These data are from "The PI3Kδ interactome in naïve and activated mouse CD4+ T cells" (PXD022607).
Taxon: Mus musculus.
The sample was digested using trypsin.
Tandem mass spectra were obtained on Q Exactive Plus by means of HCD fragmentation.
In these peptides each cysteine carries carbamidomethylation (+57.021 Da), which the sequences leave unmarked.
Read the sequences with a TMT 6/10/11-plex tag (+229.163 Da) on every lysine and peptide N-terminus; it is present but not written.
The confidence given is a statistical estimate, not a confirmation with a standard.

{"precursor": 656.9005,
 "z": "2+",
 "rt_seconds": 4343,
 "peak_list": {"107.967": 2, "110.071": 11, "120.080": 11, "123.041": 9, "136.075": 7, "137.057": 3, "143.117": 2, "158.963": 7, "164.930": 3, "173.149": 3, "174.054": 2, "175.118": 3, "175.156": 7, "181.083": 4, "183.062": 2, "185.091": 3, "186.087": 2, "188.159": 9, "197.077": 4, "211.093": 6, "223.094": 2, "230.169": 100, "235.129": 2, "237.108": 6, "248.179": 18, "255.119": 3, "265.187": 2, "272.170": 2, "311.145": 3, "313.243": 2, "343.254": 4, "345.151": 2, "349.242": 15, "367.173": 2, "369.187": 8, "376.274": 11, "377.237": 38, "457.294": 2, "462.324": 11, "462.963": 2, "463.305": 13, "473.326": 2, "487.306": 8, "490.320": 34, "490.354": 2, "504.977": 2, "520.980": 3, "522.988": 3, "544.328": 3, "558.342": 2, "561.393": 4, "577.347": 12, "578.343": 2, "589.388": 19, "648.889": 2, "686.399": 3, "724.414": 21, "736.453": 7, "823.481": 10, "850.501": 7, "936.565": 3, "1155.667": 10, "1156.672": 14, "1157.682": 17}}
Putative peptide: FIVFNSK
Confidence in the match: 95%
Also possible: FLVFNSK 5%
Modifications: only the fixed ones; Chemical formula: C58[13C]8H103N11[15N]2O14; Calculated monoisotopic mass: 1311.7957 Da; Precursor mass error: -7.0 ppm
Interpreted peaks, taking the likeliest candidate:
imm(F)	120.080
whole tag	230.169
a1	349.242
y1	376.274
b1	377.237
a2	462.324
y2	463.305
b2	490.320
a3	561.393
y3	577.347
b3	589.388
y4	724.414
b4	736.453
y5	823.481
b5	850.501
y6	936.565